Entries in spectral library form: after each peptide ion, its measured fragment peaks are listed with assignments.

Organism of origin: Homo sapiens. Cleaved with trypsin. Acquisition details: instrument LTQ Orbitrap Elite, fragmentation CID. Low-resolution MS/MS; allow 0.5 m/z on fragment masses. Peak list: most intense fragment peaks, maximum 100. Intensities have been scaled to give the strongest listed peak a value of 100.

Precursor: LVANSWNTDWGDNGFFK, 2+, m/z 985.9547
> m/z 373.4; intensity 13
> m/z 499.4; intensity 31
> m/z 514.1; intensity 16
> m/z 525.1; intensity 13
> m/z 613.6; intensity 12
> m/z 643.4; intensity 16; label a6
> m/z 689.9; intensity 20
> m/z 710.4; intensity 19; label y6-NH3
> m/z 719.6; intensity 16
> m/z 723.6; intensity 13
> m/z 727.6; intensity 18; label y6
> m/z 729.2; intensity 23
> m/z 740.5; intensity 17
> m/z 751.3; intensity 13
> m/z 760.6; intensity 17
> m/z 766.1; intensity 14
> m/z 771.5; intensity 13
> m/z 772.6; intensity 16
> m/z 784.5; intensity 60; label y7
> m/z 785.6; intensity 29
> m/z 799.6; intensity 13
> m/z 806.8; intensity 14
> m/z 826.7; intensity 18
> m/z 834.8; intensity 26
> m/z 836.6; intensity 13
> m/z 845.8; intensity 20
> m/z 863.0; intensity 27
> m/z 868.6; intensity 21; label b8-H2O
> m/z 870.8; intensity 19
> m/z 871.8; intensity 20
> m/z 872.4; intensity 26
> m/z 880.1; intensity 41; label y15++
> m/z 880.8; intensity 13
> m/z 904.3; intensity 23
> m/z 912.3; intensity 17
> m/z 917.8; intensity 36
> m/z 919.2; intensity 16
> m/z 920.8; intensity 16
> m/z 927.3; intensity 14
> m/z 943.8; intensity 24
> m/z 944.5; intensity 34
> m/z 951.5; intensity 37
> m/z 955.6; intensity 17
> m/z 956.7; intensity 39
> m/z 958.4; intensity 22
> m/z 959.9; intensity 26
> m/z 962.0; intensity 14
> m/z 962.7; intensity 24
> m/z 967.9; intensity 54
> m/z 968.8; intensity 59
> m/z 969.5; intensity 48
> m/z 970.4; intensity 100; label y8
> m/z 971.6; intensity 55; label y8 isotope
> m/z 973.1; intensity 12
> m/z 973.9; intensity 13
> m/z 976.9; intensity 29
> m/z 1020.7; intensity 18
> m/z 1025.6; intensity 17
> m/z 1026.9; intensity 19
> m/z 1031.0; intensity 13
> m/z 1050.7; intensity 16
> m/z 1052.0; intensity 21
> m/z 1058.6; intensity 17
> m/z 1085.7; intensity 26; label y9
> m/z 1087.8; intensity 19
> m/z 1089.7; intensity 19
> m/z 1091.1; intensity 30
> m/z 1094.3; intensity 65
> m/z 1101.9; intensity 16
> m/z 1112.8; intensity 23
> m/z 1115.5; intensity 31
> m/z 1120.0; intensity 16
> m/z 1148.8; intensity 40
> m/z 1166.5; intensity 28
> m/z 1169.6; intensity 16; label b10-H2O or y10-NH3
> m/z 1182.2; intensity 20
> m/z 1187.0; intensity 20
> m/z 1187.9; intensity 12
> m/z 1189.2; intensity 15
> m/z 1202.2; intensity 27
> m/z 1208.9; intensity 15
> m/z 1220.3; intensity 26
> m/z 1223.3; intensity 21
> m/z 1228.8; intensity 17
> m/z 1265.5; intensity 13
> m/z 1267.8; intensity 26
> m/z 1282.6; intensity 21
> m/z 1284.7; intensity 16
> m/z 1300.7; intensity 42; label y11
> m/z 1301.8; intensity 68
> m/z 1306.8; intensity 15
> m/z 1318.9; intensity 12
> m/z 1446.8; intensity 16
> m/z 1469.8; intensity 14; label y12-NH3
> m/z 1486.9; intensity 14; label y12
> m/z 1487.9; intensity 27
> m/z 1514.9; intensity 17
> m/z 1574.5; intensity 14
> m/z 1742.7; intensity 20
> m/z 1807.0; intensity 16; label b16-H2O
Reliability: very high, 99%

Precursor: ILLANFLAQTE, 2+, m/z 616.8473
> m/z 227.3; intensity 8; label b2
> m/z 241.3; intensity 5
> m/z 249.3; intensity 12; label y2
> m/z 323.3; intensity 3
> m/z 343.5; intensity 5
> m/z 359.3; intensity 10; label y3-H2O
> m/z 360.0; intensity 4
> m/z 372.3; intensity 5
> m/z 374.4; intensity 4
> m/z 375.2; intensity 4
> m/z 377.4; intensity 4; label y3
> m/z 382.1; intensity 5
> m/z 389.8; intensity 4
> m/z 396.6; intensity 4
> m/z 430.4; intensity 5
> m/z 434.2; intensity 4
> m/z 442.4; intensity 9
> m/z 443.4; intensity 3
> m/z 448.2; intensity 8
> m/z 452.4; intensity 10
> m/z 455.3; intensity 4
> m/z 464.9; intensity 9
> m/z 470.4; intensity 6
> m/z 471.3; intensity 3
> m/z 472.3; intensity 5
> m/z 478.5; intensity 4
> m/z 488.4; intensity 9
> m/z 496.2; intensity 4
> m/z 498.8; intensity 15
> m/z 500.8; intensity 4
> m/z 503.7; intensity 6
> m/z 512.3; intensity 8
> m/z 516.4; intensity 4
> m/z 520.8; intensity 4
> m/z 521.4; intensity 6
> m/z 525.6; intensity 5; label b5
> m/z 527.2; intensity 5
> m/z 531.4; intensity 7
> m/z 532.2; intensity 4
> m/z 535.0; intensity 7
> m/z 543.5; intensity 11; label y5-H2O
> m/z 545.6; intensity 6
> m/z 550.0; intensity 6
> m/z 553.7; intensity 4
> m/z 555.6; intensity 9
> m/z 560.5; intensity 5
> m/z 561.6; intensity 10; label y5
> m/z 566.8; intensity 7
> m/z 567.7; intensity 6
> m/z 568.4; intensity 4
> m/z 570.5; intensity 7
> m/z 571.3; intensity 7
> m/z 573.5; intensity 4
> m/z 574.7; intensity 7
> m/z 575.5; intensity 4
> m/z 577.3; intensity 4
> m/z 583.1; intensity 4
> m/z 586.8; intensity 5
> m/z 588.5; intensity 16
> m/z 589.6; intensity 8
> m/z 592.9; intensity 7
> m/z 594.9; intensity 12
> m/z 595.8; intensity 35
> m/z 597.1; intensity 5
> m/z 598.6; intensity 10
> m/z 599.6; intensity 40
> m/z 600.4; intensity 15
> m/z 606.0; intensity 5
> m/z 607.3; intensity 6
> m/z 607.9; intensity 100; label prec-H2O++
> m/z 610.4; intensity 5
> m/z 633.1; intensity 4
> m/z 652.2; intensity 6
> m/z 655.5; intensity 7
> m/z 664.0; intensity 5
> m/z 665.9; intensity 4
> m/z 672.7; intensity 11; label b6
> m/z 673.7; intensity 4; label b6 isotope
> m/z 677.1; intensity 4
> m/z 686.3; intensity 4
> m/z 691.6; intensity 4
> m/z 695.5; intensity 4
> m/z 708.6; intensity 4; label y6
> m/z 724.6; intensity 3
> m/z 725.4; intensity 5
> m/z 753.6; intensity 6
> m/z 764.8; intensity 5
> m/z 769.7; intensity 4
> m/z 785.9; intensity 10; label b7
> m/z 793.8; intensity 6
> m/z 816.8; intensity 4
> m/z 838.8; intensity 5
> m/z 839.7; intensity 4
> m/z 846.3; intensity 5
> m/z 856.9; intensity 13; label b8
> m/z 857.8; intensity 4; label b8 isotope
> m/z 875.4; intensity 6
> m/z 915.8; intensity 5
> m/z 984.8; intensity 19; label b9
> m/z 988.6; intensity 5
Reliability: high, 95%